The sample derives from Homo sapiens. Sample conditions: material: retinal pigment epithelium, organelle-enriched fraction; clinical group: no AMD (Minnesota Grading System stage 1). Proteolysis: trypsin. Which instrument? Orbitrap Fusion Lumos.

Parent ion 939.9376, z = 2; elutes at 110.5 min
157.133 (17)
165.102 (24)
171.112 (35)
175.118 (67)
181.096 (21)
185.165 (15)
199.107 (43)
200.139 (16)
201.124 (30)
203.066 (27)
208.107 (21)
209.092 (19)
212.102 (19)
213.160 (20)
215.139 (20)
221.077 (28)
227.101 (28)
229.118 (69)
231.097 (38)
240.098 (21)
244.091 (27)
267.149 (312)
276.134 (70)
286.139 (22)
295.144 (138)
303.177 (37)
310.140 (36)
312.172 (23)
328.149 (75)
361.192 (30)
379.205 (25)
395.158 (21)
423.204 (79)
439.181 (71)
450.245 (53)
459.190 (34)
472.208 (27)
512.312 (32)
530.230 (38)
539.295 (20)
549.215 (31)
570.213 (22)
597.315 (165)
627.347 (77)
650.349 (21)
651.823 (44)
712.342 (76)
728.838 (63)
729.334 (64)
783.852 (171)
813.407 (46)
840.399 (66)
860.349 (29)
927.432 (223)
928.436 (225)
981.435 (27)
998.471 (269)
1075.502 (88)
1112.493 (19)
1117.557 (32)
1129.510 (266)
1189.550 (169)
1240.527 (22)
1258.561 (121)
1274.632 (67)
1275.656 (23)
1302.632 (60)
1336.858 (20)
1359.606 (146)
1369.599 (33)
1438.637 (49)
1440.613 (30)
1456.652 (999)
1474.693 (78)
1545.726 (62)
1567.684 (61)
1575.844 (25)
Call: RLLEDGEDFNLGDALDS
Confidence in the match: very strong
Calculated monoisotopic mass: 1877.8643 Da; Precursor error: -1.9 ppm; Intensity explained: 38%; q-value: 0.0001; Measured neutral mass: 1877.861 Da; Termini: one end was not made by the enzyme; Residues the ladder does not order: R1-E4, G6-E7, G12-D13, D16-S17
Marked peaks: y2-H2O = 203.07, y2 = 221.08, int GDA = 244.09, int LGD = 286.14, b4 = 512.31, b5 = 627.35, b11++ = 651.82, b13-H2O++ = 728.84, b13-NH3++ = 729.33, b7 = 813.41, b8 = 928.44, b9 = 1075.50, b10 = 1189.55, a11 = 1274.63, b11 = 1302.63, b13-H2O = 1456.65, b13 = 1474.69, b14 = 1545.73